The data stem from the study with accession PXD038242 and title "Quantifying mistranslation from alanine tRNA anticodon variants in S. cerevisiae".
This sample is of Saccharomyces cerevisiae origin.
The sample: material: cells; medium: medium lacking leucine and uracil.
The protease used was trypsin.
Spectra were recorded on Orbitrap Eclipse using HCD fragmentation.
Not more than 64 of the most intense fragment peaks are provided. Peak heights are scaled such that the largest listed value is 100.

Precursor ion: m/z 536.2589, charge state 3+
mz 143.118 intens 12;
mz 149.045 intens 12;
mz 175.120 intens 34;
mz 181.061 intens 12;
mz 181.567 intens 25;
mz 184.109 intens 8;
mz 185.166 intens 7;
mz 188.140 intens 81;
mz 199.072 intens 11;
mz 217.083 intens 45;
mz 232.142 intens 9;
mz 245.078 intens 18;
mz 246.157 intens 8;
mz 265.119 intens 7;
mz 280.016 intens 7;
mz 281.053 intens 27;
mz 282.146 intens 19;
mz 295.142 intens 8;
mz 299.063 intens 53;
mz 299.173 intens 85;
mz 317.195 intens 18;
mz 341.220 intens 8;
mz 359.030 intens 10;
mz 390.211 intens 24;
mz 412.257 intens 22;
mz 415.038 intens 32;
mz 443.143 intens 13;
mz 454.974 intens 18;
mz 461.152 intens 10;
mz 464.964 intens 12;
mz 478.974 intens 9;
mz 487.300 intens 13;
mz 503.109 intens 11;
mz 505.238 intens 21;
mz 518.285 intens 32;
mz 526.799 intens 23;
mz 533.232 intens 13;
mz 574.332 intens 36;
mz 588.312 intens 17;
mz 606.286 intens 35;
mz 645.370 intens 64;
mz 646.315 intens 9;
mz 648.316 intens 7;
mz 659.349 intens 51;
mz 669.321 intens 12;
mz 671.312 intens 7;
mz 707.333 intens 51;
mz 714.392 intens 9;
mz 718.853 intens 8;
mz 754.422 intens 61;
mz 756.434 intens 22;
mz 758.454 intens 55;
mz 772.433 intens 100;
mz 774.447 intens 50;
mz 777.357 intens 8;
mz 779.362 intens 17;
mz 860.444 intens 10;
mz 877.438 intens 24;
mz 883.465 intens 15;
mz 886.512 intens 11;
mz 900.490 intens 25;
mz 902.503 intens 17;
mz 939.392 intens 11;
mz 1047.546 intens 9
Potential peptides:
#1 DEDTVK(+42.01)K(+42.01)TTDSQR: 90%
Modifications: acetylation on K6 and acetylation on K7
Theoretical neutral mass: 1605.7482 Da
Intensity explained: 19%
Cleavages seen: 9 of 12
Protein's organism: Saccharomyces cerevisiae
Explained peaks:
mz,ion
175.120,y1
390.211,y3
505.238,y4
606.286,y5
707.333,y6
877.438,y7
1047.546,y8
245.078,b2
461.152,b4
443.143,b4-H2O
217.083,a2
143.118,imm. K(ac)